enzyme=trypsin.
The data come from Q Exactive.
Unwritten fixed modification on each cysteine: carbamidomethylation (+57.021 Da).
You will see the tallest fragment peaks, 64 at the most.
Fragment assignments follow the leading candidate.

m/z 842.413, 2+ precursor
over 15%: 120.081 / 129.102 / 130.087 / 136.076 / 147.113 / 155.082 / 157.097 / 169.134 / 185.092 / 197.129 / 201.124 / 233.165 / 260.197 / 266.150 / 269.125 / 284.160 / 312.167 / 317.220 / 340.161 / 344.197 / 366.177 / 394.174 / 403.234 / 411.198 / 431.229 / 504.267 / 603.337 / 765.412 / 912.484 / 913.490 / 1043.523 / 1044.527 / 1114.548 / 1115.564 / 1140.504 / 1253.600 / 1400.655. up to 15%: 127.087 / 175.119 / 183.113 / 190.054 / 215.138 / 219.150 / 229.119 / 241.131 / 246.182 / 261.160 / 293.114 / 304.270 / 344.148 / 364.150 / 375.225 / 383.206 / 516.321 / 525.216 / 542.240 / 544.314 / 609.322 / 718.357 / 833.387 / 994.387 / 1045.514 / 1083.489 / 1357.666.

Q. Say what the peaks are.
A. y1 147.113; y2 260.197; y3 375.225; y4 504.267; y5 603.337; y6 718.357; y7 833.387; y9 1083.489; y9++ 542.240; y10 1140.504; y11 1253.600; y12 1400.655; b2 185.092; b3 284.160; b4 431.229; b5 544.314; y1-H2O 129.102; y1-NH3 130.087; b3-H2O 266.150; a2 157.097; a4 403.234; a5 516.321; PV-CO internal 169.134; PV internal 197.129; FL-CO internal 233.165; FL internal 261.160; DVE internal 344.148; PVF internal 344.197; immonium F 120.081; immonium Y 136.076

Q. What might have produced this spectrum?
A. SPVFLGSYDDVEDIK (high, 99%)
Probable second peptide in the scan: EVPGNAAMFGVYEAVK (2+, m/z 841.42): b2 229.119; y2 246.182; y3 317.220; y5 609.322; y7 765.412; y8 912.484; y9 1043.523